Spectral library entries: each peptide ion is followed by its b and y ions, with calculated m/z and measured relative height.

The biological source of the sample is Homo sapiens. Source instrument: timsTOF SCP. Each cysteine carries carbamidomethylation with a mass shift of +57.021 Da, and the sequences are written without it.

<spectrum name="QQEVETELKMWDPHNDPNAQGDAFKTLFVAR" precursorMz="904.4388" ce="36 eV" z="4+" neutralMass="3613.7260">
<mass>257.12 386.17 417.76 485.24 492.29 526.82 584.33 605.38 612.84 614.28 676.87 706.42 715.33 759.35 769.41 817.94 834.52 844.37 875.45 957.45 981.59 990.94 1001.00 1049.53 1052.63 1224.67</mass>
<intensity>54 46 56 38 67 75 31 33 100 32 51 86 9 87 24 78 51 70 76 57 47 54 48 43 25 25</intensity>
<ion>"b2" "b3" "y7^2" "b4" "y4" "y9^2" "y10^2" "y5" "y11^2" "b5" "y12^2" "y6" "b6" "b12^2" "y14^2" "y15^2" "y7" "b7" "y16^2" "b8" "y8" "b16^2" "y18^2" "y19^2" "y9" "y11"</ion>
</spectrum>

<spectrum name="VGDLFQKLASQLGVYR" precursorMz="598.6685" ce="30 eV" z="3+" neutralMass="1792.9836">
<mass>272.12 338.18 437.25 486.78 494.27 530.30 567.84 594.32 607.36 631.86 650.87 660.34 705.40 735.41 761.94 822.45 847.96 893.48 901.51 972.55 1006.57 1059.58</mass>
<intensity>49 65 25 69 95 56 100 59 66 42 39 48 94 73 18 34 59 59 66 13 42 21</intensity>
<ion>"b3" "y2" "y3" "b9^2" "y4" "b10^2" "y10^2" "b11^2" "y5" "y11^2" "b12^2" "b6" "y12^2" "y6" "y13^2" "y7" "y15^2" "y8" "b8" "b9" "y9" "b10"</ion>
</spectrum>

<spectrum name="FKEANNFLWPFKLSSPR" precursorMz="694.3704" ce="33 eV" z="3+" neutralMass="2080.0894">
<mass>272.17 276.17 344.21 405.21 426.21 446.24 466.27 476.25 559.31 559.32 575.79 590.29 687.41 704.34 761.90 803.43 834.48 838.95 851.40 903.47 931.54 964.49 967.52 1117.62 1150.57</mass>
<intensity>61 100 73 26 62 83 87 57 64 92 57 48 20 8 50 30 8 46 31 66 26 20 38 32 30</intensity>
<ion>"y2" "b2" "y6^2" "b3" "b7^2" "y4" "y8^2" "b4" "y9^2" "y5" "b9^2" "b5" "y6" "b6" "b12^2" "y13^2" "y7" "y14^2" "b7" "y15^2" "y8" "b8" "y16^2" "y9" "b9"</ion>
</spectrum>

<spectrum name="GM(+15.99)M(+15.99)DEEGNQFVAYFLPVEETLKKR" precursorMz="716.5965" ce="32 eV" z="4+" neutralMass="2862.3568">
<mass>303.21 352.10 467.13 501.80 544.39 550.33 596.17 606.87 645.44 680.40 725.21 761.94 774.48 782.23 797.45 846.99 896.28 903.53 1024.33 1099.65 1171.40 1212.73</mass>
<intensity>50 21 52 58 62 83 55 63 70 95 50 100 91 10 79 85 11 38 18 64 30 21</intensity>
<ion>"y2" "b3" "b4" "y8^2" "y4" "y9^2" "b5" "y10^2" "y5" "y11^2" "b6" "y12^2" "y6" "b7" "y13^2" "y14^2" "b8" "y7" "b9" "y9" "b10" "y10"</ion>
</spectrum>

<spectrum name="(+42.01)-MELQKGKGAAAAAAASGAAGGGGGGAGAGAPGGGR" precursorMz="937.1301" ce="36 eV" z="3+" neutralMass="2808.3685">
<mass>303.10 414.21 416.18 443.24 499.74 514.27 544.24 556.76 571.29 599.82 642.33 656.31 670.85 699.35 706.37 813.92 827.41 849.44 857.45 877.95 934.97 941.45 963.48 998.48 1055.50 1084.53 1112.52 1127.59 1183.56 1254.59 1398.65</mass>
<intensity>63 50 51 50 24 36 54 40 100 21 52 37 33 29 56 58 23 38 9 36 50 28 42 24 41 72 16 23 15 21 19</intensity>
<ion>"b2" "y11^2" "b3" "y5" "y14^2" "y6" "b4" "y16^2" "y7" "b12^2" "y8" "y19^2" "b14^2" "y9" "b15^2" "b18^2" "y11" "b19^2" "b7" "b20^2" "b22^2" "y13" "b23^2" "y14" "y15" "b27^2" "y16" "b11" "y17" "y18" "y20"</ion>
</spectrum>

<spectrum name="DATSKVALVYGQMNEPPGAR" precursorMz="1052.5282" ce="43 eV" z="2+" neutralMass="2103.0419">
<mass>497.28 503.25 602.31 626.33 673.35 786.44 885.50 1056.49 1219.55 1318.62</mass>
<intensity>100 88 67 41 65 68 23 22 61 61</intensity>
<ion>"y5" "b5" "b6" "y6" "b7" "b8" "b9" "y10" "y11" "y12"</ion>
</spectrum>

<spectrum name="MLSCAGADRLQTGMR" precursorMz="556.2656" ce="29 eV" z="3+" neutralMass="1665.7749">
<mass>245.13 306.16 332.16 363.18 431.24 464.23 488.75 492.19 524.27 538.25 552.78 563.23 588.30 592.29 668.32 691.29 705.37 711.83 768.37 861.47</mass>
<intensity>17 4 5 7 16 16 8 2 4 8 37 6 12 12 29 2 10 100 32 3</intensity>
<ion>"b2" "y2" "b3" "y3" "y7^2" "y4" "y8^2" "b4" "y9^2" "b10^2" "y10^2" "b5" "y11^2" "y5" "y12^2" "b7" "y6" "y13^2" "y14^2" "y7"</ion>
</spectrum>

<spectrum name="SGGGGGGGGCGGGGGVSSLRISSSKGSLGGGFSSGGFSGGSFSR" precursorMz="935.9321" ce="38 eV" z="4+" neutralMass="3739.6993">
<mass>316.13 373.15 422.70 430.17 451.21 479.72 496.25 523.24 544.21 553.27 610.29 697.31 697.33 704.24 782.36 818.28 822.88 844.39 866.40 901.42 932.33 953.43 1045.47 1132.50</mass>
<intensity>56 58 67 59 47 63 65 59 47 41 30 51 42 46 33 8 77 86 53 45 25 100 9 34</intensity>
<ion>"b5" "b6" "y8^2" "b7" "y9^2" "y10^2" "y4" "y11^2" "b9" "y5" "y6" "y15^2" "y7" "b10" "y17^2" "b12" "b21^2" "y8" "b22^2" "y9" "b14" "b24^2" "y11" "y12"</ion>
</spectrum>

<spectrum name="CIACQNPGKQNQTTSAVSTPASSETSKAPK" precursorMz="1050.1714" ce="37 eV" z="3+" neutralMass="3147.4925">
<mass>530.33 551.79 880.40 901.37 929.93 1102.57</mass>
<intensity>100 91 98 98 45 95</intensity>
<ion>"y5" "y11^2" "b16^2" "b8" "b17^2" "y11"</ion>
</spectrum>

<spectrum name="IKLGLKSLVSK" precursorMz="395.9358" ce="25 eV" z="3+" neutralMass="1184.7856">
<mass>234.14 242.19 331.22 333.21 355.27 387.76 412.29 416.27 446.30 472.81 520.35 525.38 533.33 536.86 661.42 740.50 774.51 831.53 944.61</mass>
<intensity>80 66 66 100 22 48 37 52 64 69 13 40 48 56 31 7 40 34 15</intensity>
<ion>"y2" "b2" "y6^2" "y3" "b3" "y7^2" "b4" "y8^2" "y4" "y9^2" "b10^2" "b5" "y5" "y10^2" "y6" "b7" "y7" "y8" "y9"</ion>
</spectrum>